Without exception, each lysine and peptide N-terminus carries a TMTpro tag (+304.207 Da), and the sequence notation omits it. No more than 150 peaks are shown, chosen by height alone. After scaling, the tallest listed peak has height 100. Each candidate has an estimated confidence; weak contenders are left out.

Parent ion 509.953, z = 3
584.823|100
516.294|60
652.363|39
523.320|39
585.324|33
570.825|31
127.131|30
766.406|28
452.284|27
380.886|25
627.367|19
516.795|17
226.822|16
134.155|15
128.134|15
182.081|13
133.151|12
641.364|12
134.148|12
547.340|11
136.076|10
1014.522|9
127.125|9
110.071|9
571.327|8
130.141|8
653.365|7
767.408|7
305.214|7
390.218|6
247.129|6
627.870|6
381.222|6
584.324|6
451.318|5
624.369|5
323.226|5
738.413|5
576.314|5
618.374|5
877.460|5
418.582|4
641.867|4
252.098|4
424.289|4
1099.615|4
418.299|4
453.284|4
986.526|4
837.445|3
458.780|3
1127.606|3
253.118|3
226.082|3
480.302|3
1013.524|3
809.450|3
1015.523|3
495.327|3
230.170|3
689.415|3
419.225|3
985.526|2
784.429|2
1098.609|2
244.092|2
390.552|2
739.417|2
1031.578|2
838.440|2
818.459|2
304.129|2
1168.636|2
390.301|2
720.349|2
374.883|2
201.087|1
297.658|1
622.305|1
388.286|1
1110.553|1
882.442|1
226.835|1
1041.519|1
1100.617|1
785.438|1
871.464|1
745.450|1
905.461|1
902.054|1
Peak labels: 110.071 (immonium H); 127.125 (tag reporter); 127.131 (tag reporter); 128.134 (tag reporter); 130.141 (tag reporter); 133.151 (tag reporter); 134.148 (tag reporter); 134.155 (tag reporter); 247.129 (y2); 305.214 (intact tag); 390.301 (a1); 418.299 (b1); 458.780 (b5++); 516.294 (b6++); 516.795 (b6++ M+1); 547.340 (b2); 576.314 (b7-NH3++); 584.823 (b7++); 585.324 (b7++ M+1); 641.364 (b8++); 641.867 (b8++ M+1); 882.442 (y7); 1031.578 (b6); 1110.553 (y9); 1168.636 (b7)
Candidate sequences:
#1 LEVNRDHLLD [99%]
Mods: only the fixed ones; Monoisotopic mass: 1526.8377 Da; Precursor neutral mass: 1526.837 Da; Peptide ends: one end was not made by the enzyme

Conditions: Protease for the digest: trypsin. Instrument: Orbitrap Fusion Lumos.